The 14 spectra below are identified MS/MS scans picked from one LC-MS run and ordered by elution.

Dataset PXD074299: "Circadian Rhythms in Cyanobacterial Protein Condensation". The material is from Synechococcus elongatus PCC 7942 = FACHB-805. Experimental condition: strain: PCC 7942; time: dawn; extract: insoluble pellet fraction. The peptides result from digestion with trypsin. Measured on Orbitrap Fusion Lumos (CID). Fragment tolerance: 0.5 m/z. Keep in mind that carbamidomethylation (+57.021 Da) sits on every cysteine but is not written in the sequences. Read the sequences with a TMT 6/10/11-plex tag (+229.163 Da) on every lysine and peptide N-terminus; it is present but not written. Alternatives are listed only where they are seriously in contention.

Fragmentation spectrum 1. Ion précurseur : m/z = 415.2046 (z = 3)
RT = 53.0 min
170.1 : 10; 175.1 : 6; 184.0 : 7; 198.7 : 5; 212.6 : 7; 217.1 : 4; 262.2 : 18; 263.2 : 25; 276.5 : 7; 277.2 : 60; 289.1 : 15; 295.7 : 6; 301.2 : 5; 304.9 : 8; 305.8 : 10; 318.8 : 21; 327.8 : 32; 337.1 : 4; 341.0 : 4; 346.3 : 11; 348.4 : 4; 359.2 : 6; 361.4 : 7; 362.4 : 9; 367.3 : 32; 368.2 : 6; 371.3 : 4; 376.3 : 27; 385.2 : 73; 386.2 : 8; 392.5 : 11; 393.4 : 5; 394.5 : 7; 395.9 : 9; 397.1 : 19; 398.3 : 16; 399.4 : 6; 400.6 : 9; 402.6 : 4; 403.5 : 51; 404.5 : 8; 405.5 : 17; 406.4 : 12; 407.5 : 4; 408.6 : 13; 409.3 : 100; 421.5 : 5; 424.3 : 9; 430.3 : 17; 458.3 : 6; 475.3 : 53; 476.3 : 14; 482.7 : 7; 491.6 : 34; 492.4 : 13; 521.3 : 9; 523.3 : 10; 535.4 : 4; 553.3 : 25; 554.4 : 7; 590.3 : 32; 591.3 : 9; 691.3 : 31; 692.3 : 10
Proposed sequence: HGETDWNR (prob. 99%)
Formula: C50[13C]4H79N16[15N]O17
Monoisotopic mass: 1242.5944 Da
Precursor mass error: -2.0 ppm
Matched intensity: 59%
Labelled peaks:
prec-H2O(3+)	409.3
b5(2+)	385.2
b3(2+)	277.2
y3	475.3
b1	367.3
b4(2+)	327.8
y4	590.3
y5	691.3
b5-H2O(2+)	376.3
b3	553.3
b4-H2O(2+)	318.8
y7-H2O(2+)	430.3
y2	289.1
y3 13C	476.3
y5(2+)	346.3
y5 13C	692.3
b2	424.3
y4 13C	591.3
b2(2+)	212.6
b3 13C	554.4
b1 13C	368.2
y4(2+)	295.7
y1	175.1

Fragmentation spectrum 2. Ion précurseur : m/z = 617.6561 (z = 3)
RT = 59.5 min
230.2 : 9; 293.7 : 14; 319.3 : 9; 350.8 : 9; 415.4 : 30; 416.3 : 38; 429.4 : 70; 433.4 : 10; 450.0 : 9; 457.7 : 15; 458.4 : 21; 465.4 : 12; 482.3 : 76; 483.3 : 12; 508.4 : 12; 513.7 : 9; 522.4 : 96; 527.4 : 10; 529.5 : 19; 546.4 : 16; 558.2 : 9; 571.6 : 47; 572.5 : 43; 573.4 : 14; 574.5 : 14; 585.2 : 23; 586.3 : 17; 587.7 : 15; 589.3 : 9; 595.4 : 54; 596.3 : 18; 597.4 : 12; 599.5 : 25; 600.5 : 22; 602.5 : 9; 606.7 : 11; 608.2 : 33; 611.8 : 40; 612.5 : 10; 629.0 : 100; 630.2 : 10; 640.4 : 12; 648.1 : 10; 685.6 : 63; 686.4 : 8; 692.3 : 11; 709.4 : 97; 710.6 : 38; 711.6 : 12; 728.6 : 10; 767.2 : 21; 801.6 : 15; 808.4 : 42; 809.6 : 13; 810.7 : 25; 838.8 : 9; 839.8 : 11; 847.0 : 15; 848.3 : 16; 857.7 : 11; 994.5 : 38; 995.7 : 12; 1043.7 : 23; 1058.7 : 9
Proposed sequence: RAEAAEGEVNLYSGR (prob. 99%)
Formula: C75[13C]4H128N23[15N]O27
Monoisotopic mass: 1849.9485 Da
Precursor mass error: -1.1 ppm
Matched intensity: 62%
Labelled peaks:
b10(2+)	629.0
y6	709.4
b8(2+)	522.4
y4	482.3
a2	429.4
b11(2+)	685.6
y5	595.4
b9(2+)	571.6
y7	808.4
prec-H2O(3+)	611.8
y9	994.5
y6 13C	710.6
b13(2+)	810.7
b8	1043.7
b12(2+)	767.2
y5 13C	596.3
b13-H2O(2+)	801.6
b3(2+)	293.7
y7 13C	809.6
y9 13C	995.7
y4 13C	483.3
b4-NH3	640.4
y6-NH3	692.3
b5	728.6
y3	319.3

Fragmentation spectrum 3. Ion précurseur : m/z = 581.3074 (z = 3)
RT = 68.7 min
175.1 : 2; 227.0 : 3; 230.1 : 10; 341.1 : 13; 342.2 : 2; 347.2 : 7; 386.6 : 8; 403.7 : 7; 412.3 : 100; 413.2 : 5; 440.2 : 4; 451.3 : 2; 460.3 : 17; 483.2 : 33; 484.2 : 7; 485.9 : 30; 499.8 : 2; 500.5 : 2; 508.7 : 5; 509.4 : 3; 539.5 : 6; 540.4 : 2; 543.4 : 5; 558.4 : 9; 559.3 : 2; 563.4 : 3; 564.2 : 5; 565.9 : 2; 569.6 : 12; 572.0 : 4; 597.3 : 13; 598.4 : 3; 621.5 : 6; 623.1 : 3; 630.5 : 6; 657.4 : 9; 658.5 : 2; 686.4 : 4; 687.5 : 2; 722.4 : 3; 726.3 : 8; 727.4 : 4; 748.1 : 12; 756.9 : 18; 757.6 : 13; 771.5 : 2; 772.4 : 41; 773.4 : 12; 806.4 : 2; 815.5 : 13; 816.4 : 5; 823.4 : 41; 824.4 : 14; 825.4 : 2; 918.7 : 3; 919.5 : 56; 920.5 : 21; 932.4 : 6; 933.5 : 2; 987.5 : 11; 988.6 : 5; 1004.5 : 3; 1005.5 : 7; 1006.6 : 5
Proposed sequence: ITNVDFPENPRPN (prob. 99%)
Formula: C74[13C]4H121N20[15N]O24
Monoisotopic mass: 1740.8998 Da
Precursor mass error: +0.3 ppm
Matched intensity: 70%
Labelled peaks:
y7(2+)	412.3
b6	919.5
y7	823.4
b5	772.4
y4	483.2
y8(2+)	485.9
b6 13C	920.5
b11(2+)	756.9
b6(2+)	460.3
y7 13C	824.4
y5	597.3
b11-H2O(2+)	748.1
b5 13C	773.4
y2	230.1
b4	657.4
b3	558.4
y6	726.3
y4 13C	484.2
y9(2+)	543.4
y6 13C	727.4
y5 13C	598.4
b7-H2O(2+)	499.8
b4 13C	658.5
b3 13C	559.3

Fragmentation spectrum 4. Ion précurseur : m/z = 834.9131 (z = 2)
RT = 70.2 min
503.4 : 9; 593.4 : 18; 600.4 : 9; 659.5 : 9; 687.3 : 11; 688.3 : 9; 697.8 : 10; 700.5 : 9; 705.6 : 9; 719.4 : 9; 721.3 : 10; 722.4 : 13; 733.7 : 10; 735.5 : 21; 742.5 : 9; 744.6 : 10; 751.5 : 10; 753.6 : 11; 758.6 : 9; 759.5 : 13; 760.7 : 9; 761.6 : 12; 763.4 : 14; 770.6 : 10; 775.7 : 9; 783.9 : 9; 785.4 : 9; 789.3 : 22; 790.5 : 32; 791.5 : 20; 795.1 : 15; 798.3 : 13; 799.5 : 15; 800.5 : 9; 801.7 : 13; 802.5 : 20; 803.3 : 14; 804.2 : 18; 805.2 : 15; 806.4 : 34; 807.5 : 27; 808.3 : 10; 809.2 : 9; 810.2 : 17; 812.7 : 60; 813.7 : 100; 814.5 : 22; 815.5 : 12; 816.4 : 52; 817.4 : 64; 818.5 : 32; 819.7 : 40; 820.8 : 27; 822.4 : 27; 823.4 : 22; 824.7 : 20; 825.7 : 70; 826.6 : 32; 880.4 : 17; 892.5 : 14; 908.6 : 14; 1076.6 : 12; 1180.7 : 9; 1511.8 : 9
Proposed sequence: SFESAEASAAQWR (prob. 90%)
Formula: C70[13C]4H110N19[15N]O24
Monoisotopic mass: 1667.8106 Da
Precursor mass error: +0.6 ppm
Matched intensity: 13%
Labelled peaks:
prec-H2O(2+)	825.7
y7	789.3
b3	593.4
b6	880.4
y10	1076.6
b5	751.5
b10	1180.7

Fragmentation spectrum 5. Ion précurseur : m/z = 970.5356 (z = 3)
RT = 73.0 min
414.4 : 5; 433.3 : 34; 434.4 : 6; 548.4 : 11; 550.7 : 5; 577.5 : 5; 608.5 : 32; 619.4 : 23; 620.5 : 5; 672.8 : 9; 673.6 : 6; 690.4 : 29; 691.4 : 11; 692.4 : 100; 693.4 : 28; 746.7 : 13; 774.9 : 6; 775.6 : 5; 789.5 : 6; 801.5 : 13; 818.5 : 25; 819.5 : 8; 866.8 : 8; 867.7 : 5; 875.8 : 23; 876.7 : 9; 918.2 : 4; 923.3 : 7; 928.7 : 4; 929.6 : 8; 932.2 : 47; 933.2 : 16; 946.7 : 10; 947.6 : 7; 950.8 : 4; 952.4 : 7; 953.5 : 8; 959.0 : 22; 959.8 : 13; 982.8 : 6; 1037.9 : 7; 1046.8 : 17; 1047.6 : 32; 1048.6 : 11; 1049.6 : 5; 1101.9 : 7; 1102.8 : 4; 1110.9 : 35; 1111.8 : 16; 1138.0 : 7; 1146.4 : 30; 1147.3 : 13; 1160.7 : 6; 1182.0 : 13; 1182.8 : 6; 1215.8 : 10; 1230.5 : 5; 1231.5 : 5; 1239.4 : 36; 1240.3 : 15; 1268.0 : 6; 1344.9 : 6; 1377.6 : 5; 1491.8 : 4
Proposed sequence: TKTPTLDEFGSNLTQQAADGK (prob. 99%)
Formula: C118[13C]12H212N29[15N]3O42
Monoisotopic mass: 2908.5751 Da
Precursor mass error: +3.4 ppm
Matched intensity: 59%
Labelled peaks:
b13(2+)	932.2
b19(2+)	1239.4
b16(2+)	1110.9
y2	433.3
y8	1047.6
b7(2+)	608.5
b17(2+)	1146.4
y5	690.4
y6	818.5
y4	619.4
b12(2+)	875.8
b15(2+)	1046.8
y6-NH3	801.5
b18(2+)	1182.0
b9(2+)	746.7
y3	548.4
y8 13C	1048.6
y5 13C	691.4
y7	946.7
b7	1215.8
y7-NH3	929.6
y6 13C	819.5
y7 13C	947.6
b14(2+)	982.8
b20(2+)	1268.0
y2 13C	434.4
y9	1160.7
b8	1344.9
b3	789.5
y4 13C	620.5
b9	1491.8

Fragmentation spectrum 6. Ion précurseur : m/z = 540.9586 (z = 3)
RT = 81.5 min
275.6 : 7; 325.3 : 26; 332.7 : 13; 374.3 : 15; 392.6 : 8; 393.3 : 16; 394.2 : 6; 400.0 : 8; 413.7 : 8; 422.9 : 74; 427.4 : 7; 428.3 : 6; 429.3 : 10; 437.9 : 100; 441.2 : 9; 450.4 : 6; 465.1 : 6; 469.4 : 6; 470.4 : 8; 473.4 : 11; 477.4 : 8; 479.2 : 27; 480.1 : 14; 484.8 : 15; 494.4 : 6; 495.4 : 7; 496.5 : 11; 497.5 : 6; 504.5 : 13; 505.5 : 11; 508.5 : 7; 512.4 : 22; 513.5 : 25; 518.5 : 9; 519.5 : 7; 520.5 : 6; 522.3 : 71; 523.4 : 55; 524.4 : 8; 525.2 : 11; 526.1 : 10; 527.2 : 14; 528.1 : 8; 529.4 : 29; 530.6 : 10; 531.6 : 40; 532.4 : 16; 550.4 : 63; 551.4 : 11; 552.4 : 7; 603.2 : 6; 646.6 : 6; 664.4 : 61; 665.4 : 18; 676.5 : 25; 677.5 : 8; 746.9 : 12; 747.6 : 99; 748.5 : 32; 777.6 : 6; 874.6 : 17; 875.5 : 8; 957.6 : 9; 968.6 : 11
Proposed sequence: FALDAPLNPYDR (prob. 99%)
Formula: C72[13C]4H114N17[15N]O21
Monoisotopic mass: 1619.8510 Da
Precursor mass error: +1.8 ppm
Matched intensity: 47%
Labelled peaks:
y7(2+)	437.9
b5	747.6
b6(2+)	422.9
y4	550.4
y5	664.4
b5 13C	748.5
b4	676.5
y5 13C	665.4
y7	874.6
y5(2+)	332.7
y8(2+)	473.4
y4 13C	551.4
b7	957.6
y7 13C	875.5
b7-H2O(2+)	470.4
b4 13C	677.5
y4(2+)	275.6
y6	777.6

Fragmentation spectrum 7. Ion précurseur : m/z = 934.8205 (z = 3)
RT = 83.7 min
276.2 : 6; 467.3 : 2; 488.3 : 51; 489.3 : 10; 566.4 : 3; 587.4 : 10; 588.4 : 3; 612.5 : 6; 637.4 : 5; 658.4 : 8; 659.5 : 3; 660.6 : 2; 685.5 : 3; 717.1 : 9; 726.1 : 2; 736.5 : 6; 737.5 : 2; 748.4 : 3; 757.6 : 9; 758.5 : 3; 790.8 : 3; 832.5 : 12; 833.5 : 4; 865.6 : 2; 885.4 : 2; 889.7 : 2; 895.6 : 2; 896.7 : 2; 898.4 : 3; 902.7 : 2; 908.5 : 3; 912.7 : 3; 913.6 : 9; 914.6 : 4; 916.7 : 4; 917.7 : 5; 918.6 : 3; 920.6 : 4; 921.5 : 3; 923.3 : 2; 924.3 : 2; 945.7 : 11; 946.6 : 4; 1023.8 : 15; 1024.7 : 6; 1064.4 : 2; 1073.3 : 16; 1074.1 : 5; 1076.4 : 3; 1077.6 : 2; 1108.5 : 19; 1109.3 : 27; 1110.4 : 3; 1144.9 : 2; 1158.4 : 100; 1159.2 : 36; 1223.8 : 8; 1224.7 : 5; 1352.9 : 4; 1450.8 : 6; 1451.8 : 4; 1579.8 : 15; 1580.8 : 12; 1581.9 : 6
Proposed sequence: AQAANFPFCTIEPNVGVVAVPDTR (prob. 90%)
Formula: C122[13C]4H197N32[15N]O37S
Monoisotopic mass: 2801.4373 Da
Precursor mass error: +0.8 ppm
Matched intensity: 67%
Labelled peaks:
b20(2+)	1158.4
y4	488.3
b19(2+) or y11-H2O	1108.5
b18(2+)	1073.3
b12	1579.8
b17(2+)	1023.8
b12 13C	1580.8
b6	832.5
b15(2+)	945.7
y4 13C	489.3
y5	587.4
y7	757.6
y9	913.6
y6	658.4
y12	1223.8
y2	276.2
y12(2+)	612.5
b11	1450.8
y12 13C	1224.7
y13	1352.9
b6 13C	833.5
b11 13C	1451.8
y9 13C	914.6
y7 13C	758.5
b5	685.5
y5 13C	588.4
y6 13C	659.5
y9-H2O	895.6

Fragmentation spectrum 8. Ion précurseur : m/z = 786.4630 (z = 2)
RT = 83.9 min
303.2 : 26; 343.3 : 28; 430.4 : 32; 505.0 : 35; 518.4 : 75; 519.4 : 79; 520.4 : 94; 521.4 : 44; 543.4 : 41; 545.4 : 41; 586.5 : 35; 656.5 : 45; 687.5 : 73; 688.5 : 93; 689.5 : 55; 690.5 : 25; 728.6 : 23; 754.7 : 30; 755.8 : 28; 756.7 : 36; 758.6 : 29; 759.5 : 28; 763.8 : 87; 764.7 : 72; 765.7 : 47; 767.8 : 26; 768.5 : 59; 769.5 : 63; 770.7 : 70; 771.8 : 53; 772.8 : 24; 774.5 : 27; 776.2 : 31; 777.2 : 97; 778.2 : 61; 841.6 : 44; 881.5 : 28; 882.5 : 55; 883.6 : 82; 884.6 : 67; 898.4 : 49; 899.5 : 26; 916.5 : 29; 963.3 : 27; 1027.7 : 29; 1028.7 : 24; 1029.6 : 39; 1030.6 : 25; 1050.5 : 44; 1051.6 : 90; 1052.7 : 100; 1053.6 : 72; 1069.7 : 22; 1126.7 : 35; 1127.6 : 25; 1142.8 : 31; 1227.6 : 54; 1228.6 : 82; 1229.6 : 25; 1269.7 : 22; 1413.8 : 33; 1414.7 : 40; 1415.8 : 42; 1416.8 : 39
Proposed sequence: TVILEIELEGAR (prob. 98%)
Formula: C67[13C]4H123N16[15N]O22
Monoisotopic mass: 1570.9133 Da
Precursor mass error: -1.2 ppm
Matched intensity: 16%
Labelled peaks:
prec-H2O(2+)	777.2
b4	656.5
b3	543.4
y5	545.4
y9	1029.6
b2	430.4
y10	1142.8
b7	1027.7
y8	916.5
y3 or a1	303.2
y9 13C	1030.6
b7 13C	1028.7
b9	1269.7

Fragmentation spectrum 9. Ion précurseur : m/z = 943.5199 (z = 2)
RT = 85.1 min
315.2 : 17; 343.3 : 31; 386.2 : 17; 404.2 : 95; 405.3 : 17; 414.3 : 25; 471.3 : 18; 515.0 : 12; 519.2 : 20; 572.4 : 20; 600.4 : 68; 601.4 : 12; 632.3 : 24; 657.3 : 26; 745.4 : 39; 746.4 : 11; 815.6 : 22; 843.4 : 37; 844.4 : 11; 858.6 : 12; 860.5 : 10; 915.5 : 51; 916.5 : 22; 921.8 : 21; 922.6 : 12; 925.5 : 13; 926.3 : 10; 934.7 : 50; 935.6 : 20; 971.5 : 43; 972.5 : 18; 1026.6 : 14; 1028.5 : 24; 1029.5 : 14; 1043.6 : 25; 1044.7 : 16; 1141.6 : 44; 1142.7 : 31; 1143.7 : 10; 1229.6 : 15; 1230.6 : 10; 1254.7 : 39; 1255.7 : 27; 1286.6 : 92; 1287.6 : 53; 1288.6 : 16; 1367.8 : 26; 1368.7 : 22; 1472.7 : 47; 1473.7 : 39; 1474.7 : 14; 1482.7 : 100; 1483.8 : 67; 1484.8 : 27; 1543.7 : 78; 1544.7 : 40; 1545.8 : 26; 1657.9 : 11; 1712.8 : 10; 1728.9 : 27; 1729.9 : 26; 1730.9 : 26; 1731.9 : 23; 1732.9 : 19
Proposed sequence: IAGEGWQGLLLDQTR (prob. 99%)
Formula: C81[13C]4H137N22[15N]O25
Monoisotopic mass: 1885.0261 Da
Precursor mass error: -0.4 ppm
Matched intensity: 81%
Labelled peaks:
b12	1482.7
y3	404.2
y11	1286.6
y14	1543.7
b4	600.4
b12 13C	1483.8
y11 13C	1287.6
y8	915.5
prec-H2O(2+)	934.7
y13	1472.7
b9	1141.6
b7	971.5
y14 13C	1544.7
b10	1254.7
y13 13C	1473.7
y6	745.4
b6	843.4
b1	343.3
b9 13C	1142.7
b10 13C	1255.7
b11	1367.8
b5	657.3
y9	1043.6
b2	414.3
y5	632.3
b8	1028.5
y8 13C	916.5
b11 13C	1368.7
y4	519.2
a4	572.4
b3	471.3
b7 13C	972.5
y3 13C	405.3
a1	315.2
a2 or y3-H2O	386.2
y9 13C	1044.7
y10	1229.6
y9-NH3	1026.6
b8 13C	1029.5
y7	858.6
b4 13C	601.4
y6 13C	746.4
b6 13C	844.4
y10 13C	1230.6

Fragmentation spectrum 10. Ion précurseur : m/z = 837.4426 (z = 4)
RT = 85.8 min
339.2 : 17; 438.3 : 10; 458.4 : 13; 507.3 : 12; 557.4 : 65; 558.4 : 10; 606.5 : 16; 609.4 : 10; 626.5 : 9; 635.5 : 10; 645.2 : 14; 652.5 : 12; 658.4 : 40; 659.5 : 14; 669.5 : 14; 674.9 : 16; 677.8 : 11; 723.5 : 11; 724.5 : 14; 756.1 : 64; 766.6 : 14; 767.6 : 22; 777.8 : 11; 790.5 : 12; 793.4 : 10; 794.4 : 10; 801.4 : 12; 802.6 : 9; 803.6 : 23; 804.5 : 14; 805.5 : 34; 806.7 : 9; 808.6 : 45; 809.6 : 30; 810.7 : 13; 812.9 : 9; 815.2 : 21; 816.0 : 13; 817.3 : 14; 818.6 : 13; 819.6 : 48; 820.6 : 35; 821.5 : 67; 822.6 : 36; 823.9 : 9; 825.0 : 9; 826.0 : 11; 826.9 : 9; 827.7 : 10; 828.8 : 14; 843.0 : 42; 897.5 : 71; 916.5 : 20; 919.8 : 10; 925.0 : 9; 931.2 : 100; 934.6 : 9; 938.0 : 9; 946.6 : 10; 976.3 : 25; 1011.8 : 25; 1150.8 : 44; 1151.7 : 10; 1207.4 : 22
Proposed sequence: SPLDNSAAQQLRPETIAYDLIYTPSPTR (prob. 90%)
Formula: C145[13C]4H237N38[15N]O48
Monoisotopic mass: 3345.7408 Da
Precursor mass error: +0.2 ppm
Matched intensity: 37%
Labelled peaks:
b7-NH3	897.5
y7	821.5
y5	557.4
b12(2+)	756.1
b19(2+)	1150.8
y6	658.4
y7 13C	822.6
b16(2+)	976.3
b17(2+)	1011.8
b20(2+)	1207.4
y6 13C	659.5
b15(2+)	919.8
y5 13C	558.4
y8	934.6

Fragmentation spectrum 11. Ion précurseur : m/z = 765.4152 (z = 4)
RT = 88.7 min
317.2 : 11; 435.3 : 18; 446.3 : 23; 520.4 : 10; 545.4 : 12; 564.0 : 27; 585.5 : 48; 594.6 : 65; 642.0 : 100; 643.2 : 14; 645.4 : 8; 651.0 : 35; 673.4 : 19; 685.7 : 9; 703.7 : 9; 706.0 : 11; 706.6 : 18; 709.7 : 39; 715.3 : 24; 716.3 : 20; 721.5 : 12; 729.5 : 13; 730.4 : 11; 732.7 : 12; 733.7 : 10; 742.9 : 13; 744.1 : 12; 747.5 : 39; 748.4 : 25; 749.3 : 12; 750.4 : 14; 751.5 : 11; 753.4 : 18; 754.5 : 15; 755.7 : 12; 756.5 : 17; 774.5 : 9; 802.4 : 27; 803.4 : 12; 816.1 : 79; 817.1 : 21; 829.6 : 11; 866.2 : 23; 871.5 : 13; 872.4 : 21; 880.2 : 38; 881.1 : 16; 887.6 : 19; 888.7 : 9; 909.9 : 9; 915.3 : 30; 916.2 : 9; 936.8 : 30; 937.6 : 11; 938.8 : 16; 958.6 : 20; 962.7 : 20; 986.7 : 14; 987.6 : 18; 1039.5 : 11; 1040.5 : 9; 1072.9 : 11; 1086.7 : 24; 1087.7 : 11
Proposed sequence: TLQTTIAQTLQPQYQQALEQVEAAR (prob. 99%)
Formula: C130[13C]4H221N36[15N]O44
Monoisotopic mass: 3057.6298 Da
Precursor mass error: +0.6 ppm
Matched intensity: 34%
Labelled peaks:
y14(2+)	816.1
b9(2+)	594.6
y15(2+)	880.2
b10(2+)	651.0
y7	802.4
y19(2+) or b8	1086.7
y4	446.3
b7	958.6
y6 or b4	673.4
b6	887.6
b5-H2O	756.5
y7 13C	803.4
y5	545.4
b17(2+)	1072.9
y3	317.2
b6 13C	888.7
b5	774.5
a4	645.4

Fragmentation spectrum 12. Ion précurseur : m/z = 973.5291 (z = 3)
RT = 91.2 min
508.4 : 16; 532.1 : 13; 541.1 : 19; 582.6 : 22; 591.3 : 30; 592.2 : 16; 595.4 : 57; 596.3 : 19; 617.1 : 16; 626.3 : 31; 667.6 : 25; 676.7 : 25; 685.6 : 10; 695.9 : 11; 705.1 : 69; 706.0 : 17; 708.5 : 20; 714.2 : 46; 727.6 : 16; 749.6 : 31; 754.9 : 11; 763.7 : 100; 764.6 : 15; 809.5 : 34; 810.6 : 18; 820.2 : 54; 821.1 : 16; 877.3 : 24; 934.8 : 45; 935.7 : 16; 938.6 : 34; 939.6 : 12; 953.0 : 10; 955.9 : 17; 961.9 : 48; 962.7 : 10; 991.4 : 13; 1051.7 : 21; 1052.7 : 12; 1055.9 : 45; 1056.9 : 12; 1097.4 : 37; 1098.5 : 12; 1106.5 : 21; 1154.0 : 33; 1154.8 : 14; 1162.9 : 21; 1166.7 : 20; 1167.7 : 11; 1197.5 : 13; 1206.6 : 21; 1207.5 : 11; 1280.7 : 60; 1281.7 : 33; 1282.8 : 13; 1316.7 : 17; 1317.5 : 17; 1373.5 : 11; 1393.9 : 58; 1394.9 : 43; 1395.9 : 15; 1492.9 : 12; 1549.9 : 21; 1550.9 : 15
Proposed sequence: AVILTHSETSTGVINDLETISGYIR (prob. 99%)
Formula: C125[13C]4H213N32[15N]O43
Monoisotopic mass: 2917.5600 Da
Precursor mass error: +1.9 ppm
Matched intensity: 64%
Labelled peaks:
b13(2+)	763.7
b12-H2O(2+)	705.1
y11	1280.7
y12	1393.9
y5	595.4
b14(2+)	820.2
b12(2+)	714.2
b18(2+)	1055.9
b16(2+)	934.8
y12 13C	1394.9
y7	809.5
y8	938.6
y11 13C	1281.7
b9(2+)	591.3
b15(2+)	877.3
b20(2+)	1162.9
y14	1549.9
y9	1051.7
b19(2+)	1106.5
y10	1166.7
y6	708.5
y5 13C	596.3
b8(2+)	541.1
y7 13C	810.6
b5	727.6
y4	508.4
y14 13C	1550.9
b17(2+)	991.4
y8 13C	939.6
y9 13C	1052.7
y13	1492.9
y10 13C	1167.7
b11(2+)	685.6

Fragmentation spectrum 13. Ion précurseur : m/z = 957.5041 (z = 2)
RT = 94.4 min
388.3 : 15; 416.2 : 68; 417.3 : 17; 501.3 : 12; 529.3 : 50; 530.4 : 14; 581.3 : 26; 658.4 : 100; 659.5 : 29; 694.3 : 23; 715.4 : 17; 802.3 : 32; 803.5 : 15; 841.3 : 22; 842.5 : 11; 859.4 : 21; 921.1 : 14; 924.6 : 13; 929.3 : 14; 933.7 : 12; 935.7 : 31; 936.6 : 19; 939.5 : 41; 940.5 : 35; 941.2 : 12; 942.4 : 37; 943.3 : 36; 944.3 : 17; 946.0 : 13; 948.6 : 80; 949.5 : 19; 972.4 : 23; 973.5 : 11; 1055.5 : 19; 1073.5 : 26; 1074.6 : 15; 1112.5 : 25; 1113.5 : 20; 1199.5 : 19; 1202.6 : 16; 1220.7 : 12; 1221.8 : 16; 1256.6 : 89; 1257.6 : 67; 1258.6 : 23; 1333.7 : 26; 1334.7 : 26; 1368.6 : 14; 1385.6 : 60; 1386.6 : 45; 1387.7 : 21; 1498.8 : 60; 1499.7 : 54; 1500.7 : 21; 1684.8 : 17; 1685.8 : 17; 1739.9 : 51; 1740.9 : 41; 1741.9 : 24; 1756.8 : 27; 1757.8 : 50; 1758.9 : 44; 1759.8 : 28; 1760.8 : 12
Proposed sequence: WIEGSGLTFLGFSDR (prob. 99%)
Formula: C86[13C]4H133N20[15N]O25
Monoisotopic mass: 1912.9886 Da
Precursor mass error: +2.6 ppm
Matched intensity: 69%
Labelled peaks:
b3	658.4
y12	1256.6
prec-H2O(2+)	948.6
b1	416.2
y12 13C	1257.6
y14	1498.8
y13	1385.6
y14 13C	1499.7
b14	1739.9
b2	529.3
y13 13C	1386.6
b14 13C	1740.9
y8	942.4
b5	802.3
b3 13C	659.5
b10	1333.7
b8	1073.5
b10 13C	1334.7
y5	581.3
y10	1112.5
b7	972.4
y6	694.3
y7 or b6-H2O	841.3
b6	859.4
y10 13C	1113.5
y9	1055.5
y11	1199.5
b1 13C	417.3
b4	715.4
b9-H2O	1202.6
b5 13C	803.5
b8 13C	1074.6
a1	388.3
y13-NH3	1368.6
b2 13C	530.4
a2	501.3
b9	1220.7
b7 13C	973.5

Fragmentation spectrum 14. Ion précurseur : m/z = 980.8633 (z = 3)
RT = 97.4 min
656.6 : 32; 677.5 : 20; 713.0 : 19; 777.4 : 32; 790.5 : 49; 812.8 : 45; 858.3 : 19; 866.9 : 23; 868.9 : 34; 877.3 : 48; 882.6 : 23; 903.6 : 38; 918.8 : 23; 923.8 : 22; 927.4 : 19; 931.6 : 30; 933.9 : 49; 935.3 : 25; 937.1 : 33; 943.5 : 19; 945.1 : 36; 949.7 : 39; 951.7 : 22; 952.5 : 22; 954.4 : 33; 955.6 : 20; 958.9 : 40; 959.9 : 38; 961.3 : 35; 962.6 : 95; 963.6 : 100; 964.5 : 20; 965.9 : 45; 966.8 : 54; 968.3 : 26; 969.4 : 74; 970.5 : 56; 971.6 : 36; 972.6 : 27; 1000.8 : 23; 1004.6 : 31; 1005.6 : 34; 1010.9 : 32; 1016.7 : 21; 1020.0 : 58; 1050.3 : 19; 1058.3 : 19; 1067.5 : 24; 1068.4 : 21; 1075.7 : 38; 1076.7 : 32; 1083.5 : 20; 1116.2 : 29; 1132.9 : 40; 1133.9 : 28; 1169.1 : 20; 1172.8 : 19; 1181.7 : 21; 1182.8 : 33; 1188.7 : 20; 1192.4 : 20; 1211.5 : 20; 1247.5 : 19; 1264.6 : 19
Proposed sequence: RPADWQTLNIQAELATILTQASDR (prob. 99%)
Formula: C125[13C]4H211N36[15N]O41
Monoisotopic mass: 2939.5668 Da
Precursor mass error: +0.4 ppm
Matched intensity: 29%
Labelled peaks:
b15(2+)	969.4
b16(2+)	1020.0
b14(2+)	933.9
y7	790.5
b13(2+)	877.3
b12(2+)	812.8
b18(2+)	1132.9
y8	903.6
y10	1075.7
b9(2+)	656.6
y10 13C	1076.7
y9	1004.6
y6	677.5
y11	1188.7
b10(2+)	713.0
b20(2+)	1247.5